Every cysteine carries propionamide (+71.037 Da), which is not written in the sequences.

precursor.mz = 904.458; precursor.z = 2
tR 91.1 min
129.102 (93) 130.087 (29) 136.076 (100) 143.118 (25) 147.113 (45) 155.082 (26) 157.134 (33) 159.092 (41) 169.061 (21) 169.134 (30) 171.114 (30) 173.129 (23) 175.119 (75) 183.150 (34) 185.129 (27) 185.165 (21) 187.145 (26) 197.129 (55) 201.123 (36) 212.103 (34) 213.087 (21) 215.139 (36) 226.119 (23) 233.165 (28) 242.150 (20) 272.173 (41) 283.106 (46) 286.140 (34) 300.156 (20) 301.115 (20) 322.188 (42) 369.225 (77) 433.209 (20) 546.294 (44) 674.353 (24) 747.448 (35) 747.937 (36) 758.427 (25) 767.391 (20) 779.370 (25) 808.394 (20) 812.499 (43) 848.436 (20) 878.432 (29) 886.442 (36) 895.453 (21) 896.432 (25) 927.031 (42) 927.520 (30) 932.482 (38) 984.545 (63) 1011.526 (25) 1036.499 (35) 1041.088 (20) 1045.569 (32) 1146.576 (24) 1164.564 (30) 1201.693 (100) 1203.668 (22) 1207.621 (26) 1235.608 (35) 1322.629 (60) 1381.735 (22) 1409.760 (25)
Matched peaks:
y1: 175.12
y11: 1322.63
y2: 322.19
y8: 1036.50
y10: 1235.61
a2: 157.13
y9: 1164.56
b2: 185.13
p-H2O^2: 895.45
y6: 808.39
Top candidate: ALMGLSAQLDEELDFR
Probability correct: 90%
Close rivals: none in contention
PTMs: none
Theoretical neutral mass: 1806.8822 Da
Share of listed intensity explained: 17%
Neutral mass: 1806.901 Da

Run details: The analysed material came from Homo sapiens. Digest: trypsin. Setup: Q Exactive HF, HCD.